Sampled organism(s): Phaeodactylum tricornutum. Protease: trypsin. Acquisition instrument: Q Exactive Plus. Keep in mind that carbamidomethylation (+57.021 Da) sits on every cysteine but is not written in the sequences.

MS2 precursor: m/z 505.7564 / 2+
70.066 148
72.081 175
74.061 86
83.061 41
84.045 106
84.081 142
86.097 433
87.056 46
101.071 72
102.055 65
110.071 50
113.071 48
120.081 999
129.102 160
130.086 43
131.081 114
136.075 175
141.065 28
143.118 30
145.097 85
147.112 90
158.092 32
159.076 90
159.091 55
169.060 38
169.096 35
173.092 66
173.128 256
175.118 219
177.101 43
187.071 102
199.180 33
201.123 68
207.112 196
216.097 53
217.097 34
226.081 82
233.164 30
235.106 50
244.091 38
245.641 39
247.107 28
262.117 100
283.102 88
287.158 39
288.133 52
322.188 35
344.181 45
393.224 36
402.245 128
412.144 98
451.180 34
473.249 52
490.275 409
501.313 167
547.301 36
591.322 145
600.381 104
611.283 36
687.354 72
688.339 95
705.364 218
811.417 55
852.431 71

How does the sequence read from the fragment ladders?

From precursor m/z 505.7564 and charge 2+, the neutral mass comes to 1009.498 Da.

y series (read from the C-terminus; start 19.018, water plus a proton):
y1 175.118: +156.100 = R
y2 322.188: +147.070 = F
y3 393.224: +71.036 = A
y4 490.275: +97.051 = P
y5 591.322: +101.047 = T
y6 705.364: +114.042 = N
y7 852.431: +147.067 = F
The last y ion falls 158.07 short of MH+, which corresponds to perhaps A + S, or G + T (order unknown)

Together the steps give [gap 158.07]FNTPAFR, with each open stretch written as its mass.

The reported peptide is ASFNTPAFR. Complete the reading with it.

The gap of 158.07 is AS, calculated 158.069.
The whole peptide comes to 1009.498 Da, against 1009.498 measured.

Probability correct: 0.99
Ion assignments:
70.07  immonium P
74.06  immonium T
87.06  immonium N
120.08  immonium F
131.08  a2
141.07  b2-H2O
158.09  y1-NH3
159.08  b2
169.10  int PA
175.12  y1
207.11  int SF-CO
216.10  int NT
217.10  int SF-H2O
235.11  int SF
245.64  y4++
262.12  int FN
287.16  y5-H2O++
288.13  b3-H2O
322.19  y2
344.18  y6-H2O++
393.22  y3
473.25  y4-NH3
490.28  y4
591.32  y5
687.35  y6-H2O
688.34  y6-NH3
705.36  y6
852.43  y7